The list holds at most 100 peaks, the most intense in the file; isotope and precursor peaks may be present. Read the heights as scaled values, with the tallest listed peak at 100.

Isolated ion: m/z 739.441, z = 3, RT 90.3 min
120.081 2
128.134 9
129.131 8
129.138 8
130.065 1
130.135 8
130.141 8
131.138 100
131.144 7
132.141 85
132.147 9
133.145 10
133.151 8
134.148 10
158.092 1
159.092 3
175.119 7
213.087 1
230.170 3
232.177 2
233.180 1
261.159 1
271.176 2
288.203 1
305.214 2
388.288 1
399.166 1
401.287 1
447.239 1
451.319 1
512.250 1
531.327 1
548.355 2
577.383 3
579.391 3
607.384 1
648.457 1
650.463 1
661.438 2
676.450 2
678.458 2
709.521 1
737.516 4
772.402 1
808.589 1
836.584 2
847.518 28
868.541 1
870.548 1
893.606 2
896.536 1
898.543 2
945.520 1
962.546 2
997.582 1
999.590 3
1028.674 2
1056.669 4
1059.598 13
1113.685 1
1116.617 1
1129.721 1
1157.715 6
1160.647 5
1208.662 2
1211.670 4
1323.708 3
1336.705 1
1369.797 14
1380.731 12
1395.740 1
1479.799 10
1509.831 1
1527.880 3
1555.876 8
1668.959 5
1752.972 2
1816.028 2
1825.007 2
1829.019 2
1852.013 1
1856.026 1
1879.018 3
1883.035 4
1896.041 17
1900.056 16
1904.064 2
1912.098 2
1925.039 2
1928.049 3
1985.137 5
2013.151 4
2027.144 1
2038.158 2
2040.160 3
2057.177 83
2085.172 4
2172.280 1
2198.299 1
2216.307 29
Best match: (+304.21)-K(+304.21)VGYTPDWIFLLR
Certainty: 0.99
Runners-up: nothing close
PTMs: a TMTpro tag on the N-terminus and a TMTpro tag on K1
Chemical formula: C95[13C]14H168N20[15N]4O24
Share of listed intensity explained: 70%
Bond coverage: 12 of 12
Protein's organism: Rattus norvegicus
Neutral mass: 2215.301 Da
Order not shown by the fragments: none
Fragment annotation:
m/z 131.138: tag reporter
m/z 132.141: tag reporter
m/z 2216.307: precursor+
m/z 847.518: y6+
m/z 1369.797: b7+
m/z 1059.598: y8+
m/z 1380.731: y11+
m/z 1479.799: y12+
m/z 133.145: tag reporter
m/z 134.148: tag reporter
m/z 128.134: tag reporter
m/z 132.147: tag reporter
m/z 130.135: tag reporter
m/z 129.131: tag reporter
m/z 133.151: tag reporter
m/z 1555.876: b8+
m/z 129.138: tag reporter
m/z 130.141: tag reporter
m/z 175.119: y1+
m/z 131.144: tag reporter
m/z 1157.715: b5+
m/z 1668.959: b9+
m/z 1160.647: y9+
m/z 1056.669: b4+
m/z 737.516: b1+
m/z 1527.880: a8+
m/z 159.092: W immonium
m/z 1323.708: y10+
m/z 1028.674: a4+
m/z 893.606: b3+
m/z 1912.098: b11-NH3+
m/z 120.081: F immonium
m/z 548.355: y4+
m/z 836.584: b2+
m/z 962.546: y7+
m/z 1816.028: b10+
m/z 271.176: y2-NH3+
m/z 305.214: tag ion
m/z 661.438: y5+
m/z 399.166: internal-PDW
m/z 1129.721: a5+
m/z 709.521: a1+
m/z 808.589: a2+
m/z 945.520: y7-NH3+
m/z 531.327: y4-NH3+
m/z 288.203: y2+
m/z 401.287: y3+
m/z 158.092: y1-NH3+
m/z 772.402: internal-PDWIFL
m/z 512.250: internal-PDWI
m/z 447.239: internal-WIF

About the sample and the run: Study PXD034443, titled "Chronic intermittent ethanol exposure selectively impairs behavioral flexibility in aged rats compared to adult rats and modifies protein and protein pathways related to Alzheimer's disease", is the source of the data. The sample originates from Rattus norvegicus. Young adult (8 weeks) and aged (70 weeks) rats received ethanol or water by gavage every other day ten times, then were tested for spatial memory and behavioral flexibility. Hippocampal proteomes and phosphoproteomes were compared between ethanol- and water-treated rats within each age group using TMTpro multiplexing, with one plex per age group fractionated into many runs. Experimental condition: material: hippocampus; time: aged (70 weeks old at start); tmt mix: ethanol gavage and water gavage rats; fraction: 24. Digestion: trypsin. The instrument in this experiment was Q Exactive HF.